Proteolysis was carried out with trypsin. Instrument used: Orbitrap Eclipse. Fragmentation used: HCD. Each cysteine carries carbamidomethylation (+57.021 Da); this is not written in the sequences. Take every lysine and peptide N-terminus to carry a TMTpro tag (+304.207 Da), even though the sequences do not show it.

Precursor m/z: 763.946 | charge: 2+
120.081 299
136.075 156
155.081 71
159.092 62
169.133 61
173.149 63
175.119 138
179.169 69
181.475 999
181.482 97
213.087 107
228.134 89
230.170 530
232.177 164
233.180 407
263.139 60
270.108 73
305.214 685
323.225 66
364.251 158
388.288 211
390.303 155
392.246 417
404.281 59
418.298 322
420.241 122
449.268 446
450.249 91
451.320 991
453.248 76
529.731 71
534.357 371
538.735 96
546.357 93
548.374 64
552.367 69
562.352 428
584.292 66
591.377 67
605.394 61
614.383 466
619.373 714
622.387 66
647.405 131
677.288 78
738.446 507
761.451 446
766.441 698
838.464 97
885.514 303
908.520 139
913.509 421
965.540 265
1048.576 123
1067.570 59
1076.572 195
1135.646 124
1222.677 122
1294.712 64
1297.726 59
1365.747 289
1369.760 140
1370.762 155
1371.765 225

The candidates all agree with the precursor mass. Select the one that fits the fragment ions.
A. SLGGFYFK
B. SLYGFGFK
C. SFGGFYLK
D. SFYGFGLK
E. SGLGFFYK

SGLGFFYK, option E.

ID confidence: 99%
Peaks accounted for:
120.081	Imm-F
136.075	Imm-Y
228.134	int(GLG)
305.214	intact tag
364.251	a1
392.246	b1
449.268	b2
451.320	y1
534.357	a3
562.352	b3
591.377	a4
614.383	y2
619.373	b4
738.446	a5
761.451	y3
766.441	b5
885.514	a6
908.520	y4
913.509	b6
965.540	y5
1048.576	a7
1076.572	b7
1135.646	y7